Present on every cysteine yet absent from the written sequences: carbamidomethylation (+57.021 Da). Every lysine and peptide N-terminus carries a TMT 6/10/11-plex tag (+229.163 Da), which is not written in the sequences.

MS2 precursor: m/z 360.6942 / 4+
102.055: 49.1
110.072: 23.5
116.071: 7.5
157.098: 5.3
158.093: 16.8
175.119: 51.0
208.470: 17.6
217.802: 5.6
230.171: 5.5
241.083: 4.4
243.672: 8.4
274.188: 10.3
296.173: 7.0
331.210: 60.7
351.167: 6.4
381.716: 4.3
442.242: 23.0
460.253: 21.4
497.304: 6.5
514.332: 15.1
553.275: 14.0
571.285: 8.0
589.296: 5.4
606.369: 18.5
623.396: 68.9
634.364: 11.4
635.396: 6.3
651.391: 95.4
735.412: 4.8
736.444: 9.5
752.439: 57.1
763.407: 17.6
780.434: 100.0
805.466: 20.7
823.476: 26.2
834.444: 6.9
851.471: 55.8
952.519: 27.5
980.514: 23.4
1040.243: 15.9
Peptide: RQHEAEEGVR, probability 99%
PTMs: only the fixed ones
Molecular formula: C56[13C]4H99N20[15N]O20
Mass error: -0.2 ppm
Share of listed intensity explained: 85%
Bond coverage: 8 of 9
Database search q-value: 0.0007
Source protein: Plectin (PLEC, Q15149)
Precursor neutral mass: 1438.748 Da
Assigned peaks:
175.119 y1
274.188 y2
331.210 y3
460.253 y4
589.296 y5
514.332 b2
651.391 b3
217.802 b3+++
780.434 b4
851.471 b5
980.514 b6
158.093 y1-NH3
442.242 y4-H2O
571.285 y5-H2O
497.304 b2-NH3
634.364 b3-NH3
763.407 b4-NH3
381.716 b4-H2O++
834.444 b5-NH3
623.396 a3
752.439 a4
823.476 a5
952.519 a6
157.098 internal-GV
102.055 Imm-E
110.072 Imm-H
230.171 intact tag

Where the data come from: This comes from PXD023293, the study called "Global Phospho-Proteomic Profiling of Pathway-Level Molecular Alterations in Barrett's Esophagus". Species: Homo sapiens. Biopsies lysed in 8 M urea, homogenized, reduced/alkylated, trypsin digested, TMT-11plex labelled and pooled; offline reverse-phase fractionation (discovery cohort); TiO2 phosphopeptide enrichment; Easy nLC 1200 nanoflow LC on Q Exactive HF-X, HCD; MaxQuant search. Conditions of this sample: material: esophageal biopsy; multiplexed: Barrett's esophagus, paired adjacent normal and non-Barrett's control biopsies. The sample was digested using trypsin. For these measurements the instrument was Q Exactive HF-X. Fragments with a clear isotope pattern were recalculated as singly charged ions.